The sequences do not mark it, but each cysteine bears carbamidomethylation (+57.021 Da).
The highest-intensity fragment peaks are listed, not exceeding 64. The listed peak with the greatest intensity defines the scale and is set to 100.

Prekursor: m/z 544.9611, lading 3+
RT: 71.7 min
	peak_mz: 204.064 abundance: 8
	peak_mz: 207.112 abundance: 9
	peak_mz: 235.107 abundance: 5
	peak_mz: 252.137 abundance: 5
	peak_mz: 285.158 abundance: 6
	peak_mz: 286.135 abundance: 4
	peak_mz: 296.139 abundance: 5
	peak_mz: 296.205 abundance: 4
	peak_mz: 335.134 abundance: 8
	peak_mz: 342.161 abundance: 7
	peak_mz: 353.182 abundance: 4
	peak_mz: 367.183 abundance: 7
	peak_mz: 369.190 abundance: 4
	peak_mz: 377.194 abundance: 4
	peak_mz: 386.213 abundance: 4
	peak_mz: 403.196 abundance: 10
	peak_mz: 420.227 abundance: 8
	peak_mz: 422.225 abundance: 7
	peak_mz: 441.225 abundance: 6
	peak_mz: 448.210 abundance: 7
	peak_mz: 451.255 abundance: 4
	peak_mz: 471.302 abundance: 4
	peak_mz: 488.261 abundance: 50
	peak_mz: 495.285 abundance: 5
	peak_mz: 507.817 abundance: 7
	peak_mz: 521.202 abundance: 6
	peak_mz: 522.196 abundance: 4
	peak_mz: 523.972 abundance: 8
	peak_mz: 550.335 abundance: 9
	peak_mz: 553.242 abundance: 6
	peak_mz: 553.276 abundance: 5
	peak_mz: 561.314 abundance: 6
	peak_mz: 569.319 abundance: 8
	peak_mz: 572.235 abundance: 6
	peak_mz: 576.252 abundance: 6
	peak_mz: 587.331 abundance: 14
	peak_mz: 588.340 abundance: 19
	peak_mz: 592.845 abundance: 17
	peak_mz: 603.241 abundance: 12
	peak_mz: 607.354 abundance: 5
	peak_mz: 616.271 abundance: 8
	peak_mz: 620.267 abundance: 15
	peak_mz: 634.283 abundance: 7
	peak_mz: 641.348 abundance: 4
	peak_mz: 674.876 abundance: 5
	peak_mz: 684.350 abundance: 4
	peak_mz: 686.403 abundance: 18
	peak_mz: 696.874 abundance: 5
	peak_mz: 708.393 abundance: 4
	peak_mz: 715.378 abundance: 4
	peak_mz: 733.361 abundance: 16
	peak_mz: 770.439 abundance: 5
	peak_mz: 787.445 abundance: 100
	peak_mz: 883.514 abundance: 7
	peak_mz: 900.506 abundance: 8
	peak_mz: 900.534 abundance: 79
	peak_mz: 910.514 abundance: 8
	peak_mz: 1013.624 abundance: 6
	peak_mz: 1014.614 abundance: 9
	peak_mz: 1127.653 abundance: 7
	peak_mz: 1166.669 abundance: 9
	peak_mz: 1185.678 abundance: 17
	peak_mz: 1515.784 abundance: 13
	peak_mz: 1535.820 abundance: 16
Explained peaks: y4 488.26, y5 587.33, y6 686.40, y7 787.45, y8 900.53, y9 1013.62, y10 1127.65, y11^2 592.85, b3 286.14, b6 620.27, b7 733.36, y8-NH3 883.51, y11-H2O 1166.67, y14-H2O 1515.78, b6-NH3 603.24, int AY-CO 207.11, int AY 235.11, int GNI 285.16, int YGN 335.13, int VHGF 441.23
Candidates:
- VDAYGNILTVVHGFK (99%)
Mods: none; Theoretical neutral mass: 1631.8671 Da; Precursor error: -3.5 ppm; Matched intensity: 58%; Cleavages seen: 9 of 14; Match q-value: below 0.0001; Measured neutral mass: 1631.861 Da

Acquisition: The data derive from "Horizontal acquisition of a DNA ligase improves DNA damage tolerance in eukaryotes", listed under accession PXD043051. The sample was sourced from Adineta vaga. The sample: material: whole animal soluble protein extract. Protein digestion was performed with trypsin. What were the spectra measured on? timsTOF Pro.